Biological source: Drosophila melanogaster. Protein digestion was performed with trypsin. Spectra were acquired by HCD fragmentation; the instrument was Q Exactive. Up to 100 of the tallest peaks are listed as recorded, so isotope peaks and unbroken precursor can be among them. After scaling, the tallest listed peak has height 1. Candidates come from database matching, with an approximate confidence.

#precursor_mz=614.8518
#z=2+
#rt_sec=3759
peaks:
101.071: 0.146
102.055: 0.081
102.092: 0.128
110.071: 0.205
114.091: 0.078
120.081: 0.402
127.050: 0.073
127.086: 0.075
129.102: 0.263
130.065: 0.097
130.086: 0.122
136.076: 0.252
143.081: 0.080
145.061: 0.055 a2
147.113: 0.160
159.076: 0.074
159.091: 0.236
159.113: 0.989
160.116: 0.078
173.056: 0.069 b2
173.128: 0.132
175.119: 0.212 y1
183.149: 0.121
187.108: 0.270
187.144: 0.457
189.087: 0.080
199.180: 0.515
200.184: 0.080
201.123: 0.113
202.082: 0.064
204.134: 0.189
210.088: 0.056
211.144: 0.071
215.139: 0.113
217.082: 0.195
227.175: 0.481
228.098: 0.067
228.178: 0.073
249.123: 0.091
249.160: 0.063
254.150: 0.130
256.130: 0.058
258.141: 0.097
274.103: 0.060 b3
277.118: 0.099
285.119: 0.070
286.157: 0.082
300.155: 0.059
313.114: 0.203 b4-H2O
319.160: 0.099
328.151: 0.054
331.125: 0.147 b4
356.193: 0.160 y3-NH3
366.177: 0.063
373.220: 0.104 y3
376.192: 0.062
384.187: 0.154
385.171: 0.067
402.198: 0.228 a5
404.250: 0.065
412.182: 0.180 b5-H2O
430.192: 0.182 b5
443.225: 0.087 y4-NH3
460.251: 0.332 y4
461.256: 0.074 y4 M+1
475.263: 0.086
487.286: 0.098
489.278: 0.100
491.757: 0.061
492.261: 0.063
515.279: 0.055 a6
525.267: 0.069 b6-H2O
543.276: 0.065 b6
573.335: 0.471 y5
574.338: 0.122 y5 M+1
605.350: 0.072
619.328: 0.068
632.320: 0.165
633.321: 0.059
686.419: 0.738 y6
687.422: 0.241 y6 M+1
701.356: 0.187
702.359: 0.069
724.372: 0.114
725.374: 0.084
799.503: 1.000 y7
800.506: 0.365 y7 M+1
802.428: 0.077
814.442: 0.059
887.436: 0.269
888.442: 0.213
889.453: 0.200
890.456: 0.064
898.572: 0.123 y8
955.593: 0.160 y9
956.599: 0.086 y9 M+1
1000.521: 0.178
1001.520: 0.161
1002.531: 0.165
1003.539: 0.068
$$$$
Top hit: N(+0.98)GTGVIIISPTR
Certainty: 99%
Other contenders: none
Molecular formula: C53H93N15O18 | Calculated mass: 1227.6823 Da | Matched intensity: 34% | Cleavages seen: 9 of 11 | Source protein: Probable ATP-dependent RNA helicase pitchoune (pit, Q9VD51) | Protein positions: 258-269 | Measured neutral mass: 1227.689 Da | Residues the ladder does not order: N1-G2, P10-T11